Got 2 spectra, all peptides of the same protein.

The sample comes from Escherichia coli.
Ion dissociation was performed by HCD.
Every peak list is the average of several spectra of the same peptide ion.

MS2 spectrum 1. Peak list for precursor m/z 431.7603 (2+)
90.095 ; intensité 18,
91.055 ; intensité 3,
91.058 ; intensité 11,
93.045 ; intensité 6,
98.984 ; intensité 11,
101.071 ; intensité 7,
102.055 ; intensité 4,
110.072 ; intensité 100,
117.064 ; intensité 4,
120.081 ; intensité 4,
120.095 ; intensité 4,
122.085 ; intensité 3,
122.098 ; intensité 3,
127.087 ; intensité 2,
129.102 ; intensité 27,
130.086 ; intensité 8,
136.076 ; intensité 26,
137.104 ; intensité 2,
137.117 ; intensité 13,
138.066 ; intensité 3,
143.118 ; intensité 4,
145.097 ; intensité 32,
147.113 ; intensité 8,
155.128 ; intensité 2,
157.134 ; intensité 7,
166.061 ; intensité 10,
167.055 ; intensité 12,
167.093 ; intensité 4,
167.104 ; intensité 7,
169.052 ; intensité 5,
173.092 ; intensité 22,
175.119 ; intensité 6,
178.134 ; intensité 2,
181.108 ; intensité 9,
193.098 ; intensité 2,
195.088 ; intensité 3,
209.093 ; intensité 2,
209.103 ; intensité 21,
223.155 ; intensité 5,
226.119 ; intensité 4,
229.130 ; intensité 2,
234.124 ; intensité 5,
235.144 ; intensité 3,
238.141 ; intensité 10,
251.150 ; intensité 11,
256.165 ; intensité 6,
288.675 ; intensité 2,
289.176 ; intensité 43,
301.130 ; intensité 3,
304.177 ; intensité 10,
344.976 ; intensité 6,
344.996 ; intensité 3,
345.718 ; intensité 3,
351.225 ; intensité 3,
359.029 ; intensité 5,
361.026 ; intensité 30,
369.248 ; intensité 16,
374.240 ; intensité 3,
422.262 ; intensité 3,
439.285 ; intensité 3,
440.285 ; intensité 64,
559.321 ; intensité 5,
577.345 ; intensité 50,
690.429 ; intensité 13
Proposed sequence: TAIHALAR[+10.0083]
Confidence in the match: high, 99%
Runners-up: n/a
Peak identities:
* 110.072 = H immonium
* 145.097 = a2+
* 173.092 = b2+
* 181.108 = int. HA-CO
* 209.103 = int. HA
* 223.155 = int. IH-CO
* 251.150 = int. IH
* 256.165 = y2+
* 289.176 = y5++
* 345.718 = y6++
* 369.248 = y3+
* 440.285 = y4+
* 577.345 = y5+
* 690.429 = y6+

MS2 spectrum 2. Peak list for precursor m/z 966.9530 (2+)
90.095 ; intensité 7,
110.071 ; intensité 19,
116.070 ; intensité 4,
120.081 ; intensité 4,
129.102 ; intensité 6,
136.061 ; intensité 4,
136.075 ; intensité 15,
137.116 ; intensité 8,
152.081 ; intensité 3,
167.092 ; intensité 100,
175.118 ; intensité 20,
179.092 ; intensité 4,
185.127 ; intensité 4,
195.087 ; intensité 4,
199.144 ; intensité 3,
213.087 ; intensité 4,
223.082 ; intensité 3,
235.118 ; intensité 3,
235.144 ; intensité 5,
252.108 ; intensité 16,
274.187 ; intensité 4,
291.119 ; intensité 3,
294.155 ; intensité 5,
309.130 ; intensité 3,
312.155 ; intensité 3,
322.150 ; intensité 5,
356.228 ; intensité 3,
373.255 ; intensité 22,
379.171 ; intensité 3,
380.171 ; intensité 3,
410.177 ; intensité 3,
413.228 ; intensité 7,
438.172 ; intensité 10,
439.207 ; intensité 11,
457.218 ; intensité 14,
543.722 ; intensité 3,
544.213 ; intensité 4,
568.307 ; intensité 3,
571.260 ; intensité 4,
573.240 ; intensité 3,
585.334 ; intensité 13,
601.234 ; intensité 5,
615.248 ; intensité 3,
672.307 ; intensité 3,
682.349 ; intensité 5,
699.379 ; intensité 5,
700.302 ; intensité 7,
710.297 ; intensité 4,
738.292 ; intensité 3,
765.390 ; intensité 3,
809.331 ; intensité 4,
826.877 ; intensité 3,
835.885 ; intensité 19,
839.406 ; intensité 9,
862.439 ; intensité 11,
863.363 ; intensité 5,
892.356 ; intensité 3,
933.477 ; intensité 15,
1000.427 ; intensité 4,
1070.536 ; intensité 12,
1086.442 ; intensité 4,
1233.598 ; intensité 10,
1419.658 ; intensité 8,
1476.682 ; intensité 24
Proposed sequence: YVH[+57.0215]GGEYHAYNPDVVR
Confidence in the match: high, 98%
Runners-up: n/a
Peak identities:
* 110.071 = H immonium
* 136.075 = Y immonium
* 175.118 = y1+
* 199.144 = int. VV
* 213.087 = int. PD
* 235.144 = a2+
* 252.108 = int. H[+57.0215]G
* 274.187 = y2+
* 294.155 = int. VH[+57.0215]
* 309.130 = int. H[+57.0215]GG
* 312.155 = int. PDV
* 356.228 = y3-NH3+
* 373.255 = y3+
* 438.172 = int. H[+57.0215]GGE
* 439.207 = b3-H2O+
* 457.218 = b3+
* 568.307 = y5-NH3+
* 571.260 = b5+
* 585.334 = y5+
* 672.307 = a6+
* 682.349 = y6-NH3+
* 699.379 = y6+
* 700.302 = b6+
* 826.877 = y14-H2O++
* 835.885 = y14++
* 862.439 = y7+
* 863.363 = b7+
* 933.477 = y8+
* 1000.427 = b8+
* 1070.536 = y9+
* 1233.598 = y10+
* 1419.658 = y12+
* 1476.682 = y13+

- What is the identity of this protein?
  Glutamate synthase [NADPH] large chain (gltB, P09831).

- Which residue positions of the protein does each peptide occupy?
  TAIHALAR (31-38), YVHGGEYHAYNPDVVR (786-801).

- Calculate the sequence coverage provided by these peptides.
  24 out of 1486 residues (2%).